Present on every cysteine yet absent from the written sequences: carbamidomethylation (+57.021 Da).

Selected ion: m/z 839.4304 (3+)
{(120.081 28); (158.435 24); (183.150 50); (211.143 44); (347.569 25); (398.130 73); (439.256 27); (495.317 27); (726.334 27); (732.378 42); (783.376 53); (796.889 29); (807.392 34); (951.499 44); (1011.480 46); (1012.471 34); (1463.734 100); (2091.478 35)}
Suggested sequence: QDNGLSPIVEPEILLDGEHGIDR, 0.60
Measured neutral mass: 2515.269 Da
Matched peaks: 1463.73 is y13, 398.13 is b4-NH3, 783.38 is y7, 183.15 is internal PI-CO, 1011.48 is y9, 951.50 is y17^2+, 211.14 is internal PI, 732.38 is y13^2+, 807.39 is b8-H2O, 796.89 is y14^2+, 439.26 is internal PIVE

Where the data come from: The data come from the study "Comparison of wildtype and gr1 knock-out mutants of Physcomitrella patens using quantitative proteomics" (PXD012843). Source organism: Physcomitrium patens. The study asks how loss of the plastid/mitochondrial glutathione reductase GR1 affects the moss proteome and redox balance. Wild-type background (redox sensor line) and gr1 knockout protonema were metabolically labelled with 15N and mixed, under low light or after 1 h of high light, with one label swap per light condition. Conditions of this sample: material: protonema; treatment: high light; time: 1 h; mixed genotypes: wild type background (plastid roGFP2 sensor line) and gr1 knockout. Enzyme used for proteolysis: trypsin. Setup: Q Exactive, HCD.